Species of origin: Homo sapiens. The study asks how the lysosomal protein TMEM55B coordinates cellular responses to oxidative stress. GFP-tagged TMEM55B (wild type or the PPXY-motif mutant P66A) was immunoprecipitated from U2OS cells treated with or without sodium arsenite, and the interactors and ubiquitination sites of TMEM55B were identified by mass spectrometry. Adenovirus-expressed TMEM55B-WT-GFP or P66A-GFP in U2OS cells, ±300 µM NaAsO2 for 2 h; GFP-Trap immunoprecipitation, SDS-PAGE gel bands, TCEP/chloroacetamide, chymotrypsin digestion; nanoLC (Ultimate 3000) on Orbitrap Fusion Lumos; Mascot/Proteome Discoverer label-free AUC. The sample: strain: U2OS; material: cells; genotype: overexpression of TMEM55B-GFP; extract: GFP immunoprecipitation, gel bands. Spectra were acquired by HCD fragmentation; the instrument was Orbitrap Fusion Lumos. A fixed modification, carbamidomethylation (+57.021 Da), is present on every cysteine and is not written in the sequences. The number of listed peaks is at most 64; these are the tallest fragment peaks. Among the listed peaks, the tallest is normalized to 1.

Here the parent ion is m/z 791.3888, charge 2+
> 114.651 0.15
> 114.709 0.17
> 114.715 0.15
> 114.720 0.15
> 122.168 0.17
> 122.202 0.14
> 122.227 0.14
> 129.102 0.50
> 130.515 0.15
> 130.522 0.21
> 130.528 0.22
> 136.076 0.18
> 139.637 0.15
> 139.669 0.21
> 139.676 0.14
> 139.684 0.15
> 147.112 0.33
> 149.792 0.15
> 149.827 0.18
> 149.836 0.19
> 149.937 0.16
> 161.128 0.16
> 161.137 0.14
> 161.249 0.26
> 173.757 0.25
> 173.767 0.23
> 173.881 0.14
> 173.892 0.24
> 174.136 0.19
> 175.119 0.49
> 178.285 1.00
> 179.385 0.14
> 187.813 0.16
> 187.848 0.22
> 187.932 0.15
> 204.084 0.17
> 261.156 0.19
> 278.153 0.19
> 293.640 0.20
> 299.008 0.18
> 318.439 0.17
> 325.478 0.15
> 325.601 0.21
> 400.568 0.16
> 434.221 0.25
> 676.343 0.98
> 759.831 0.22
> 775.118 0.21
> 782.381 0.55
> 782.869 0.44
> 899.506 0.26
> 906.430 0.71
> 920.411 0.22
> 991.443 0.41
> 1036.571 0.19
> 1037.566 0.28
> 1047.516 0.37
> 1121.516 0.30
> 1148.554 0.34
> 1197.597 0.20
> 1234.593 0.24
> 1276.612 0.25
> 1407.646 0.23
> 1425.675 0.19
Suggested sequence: FSSLRAEDIEQMR - very high
Formula: C66H108N20O23S; Precursor error: +0.9 ppm; Matched intensity: 30%; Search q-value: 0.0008; Protein: TBC1 domain family member 9B (TBC1D9B, Q66K14); Organism: Homo sapiens; Neutral mass: 1580.763 Da; Residues whose order the peaks leave open: F1-R5, E7-D8, I9-E10
Marked peaks: 175.119: y1, 434.221: y3, 676.343: y5, 920.411: y7, 991.443: y8, 906.430: b8, 1148.554: b10, 1276.612: b11, 1407.646: b12, 782.381: precursor-18^2, 782.869: precursor-17^2